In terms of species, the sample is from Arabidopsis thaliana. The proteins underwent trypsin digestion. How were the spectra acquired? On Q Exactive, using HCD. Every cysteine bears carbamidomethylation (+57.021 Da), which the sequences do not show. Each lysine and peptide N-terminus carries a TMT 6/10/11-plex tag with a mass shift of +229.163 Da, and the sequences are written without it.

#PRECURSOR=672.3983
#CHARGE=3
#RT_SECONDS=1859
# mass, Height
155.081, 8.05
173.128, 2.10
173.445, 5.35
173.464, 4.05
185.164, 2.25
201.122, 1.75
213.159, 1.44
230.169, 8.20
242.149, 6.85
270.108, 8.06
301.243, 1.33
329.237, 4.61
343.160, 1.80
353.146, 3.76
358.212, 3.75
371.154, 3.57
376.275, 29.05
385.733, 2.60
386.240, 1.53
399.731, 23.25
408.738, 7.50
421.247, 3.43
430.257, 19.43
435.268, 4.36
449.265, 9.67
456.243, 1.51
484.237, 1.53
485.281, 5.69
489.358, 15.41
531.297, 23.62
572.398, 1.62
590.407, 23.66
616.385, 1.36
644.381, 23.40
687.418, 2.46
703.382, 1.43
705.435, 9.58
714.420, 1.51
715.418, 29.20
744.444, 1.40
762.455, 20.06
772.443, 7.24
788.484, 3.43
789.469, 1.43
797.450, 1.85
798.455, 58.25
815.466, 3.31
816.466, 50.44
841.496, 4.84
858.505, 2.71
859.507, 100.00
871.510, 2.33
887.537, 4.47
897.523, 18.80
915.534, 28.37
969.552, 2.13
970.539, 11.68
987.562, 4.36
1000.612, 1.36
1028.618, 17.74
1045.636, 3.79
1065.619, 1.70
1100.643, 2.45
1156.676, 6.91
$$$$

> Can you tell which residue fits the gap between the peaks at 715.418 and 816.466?
The distance between the peaks is 101.048, which fits the residue mass of threonine (T), 101.048.

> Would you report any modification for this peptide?
Negative.

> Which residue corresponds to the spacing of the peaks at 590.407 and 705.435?
Gap 115.028: aspartate (D), residue mass 115.027.

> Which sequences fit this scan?
VSDIATVLQPGDTLK (99%)

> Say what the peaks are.
y6 (859.507); b6-H2O (798.455); b6 (816.466); b5 (715.418); y1 (376.275); b7 (915.534); y3 (590.407); b3 (531.297); b4 (644.381); y5 (762.455); y6++ (430.257); b7-H2O (897.523); b8 (1028.618); y2 (489.358); y7-NH3 (970.539); y4 (705.435); whole tag (230.169); PGD internal (270.108); PG internal (155.081); b9 (1156.676); LQ internal (242.149); y7-H2O++ (485.281); y6-H2O (841.496); b1 (329.237); a7 (887.537); y7 (987.562); PGDT internal (371.154); y4-H2O (687.418); y8 (1100.643); VL-CO internal (185.164); y7-H2O (969.552); TV-CO internal (173.128); TV internal (201.122); y3-H2O (572.398); PGDTL internal (484.237); VL internal (213.159); y5-H2O (744.444); a4 (616.385); a1 (301.243)

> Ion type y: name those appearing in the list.
y1, y2, y3, y4, y5, y6, y7 and y8.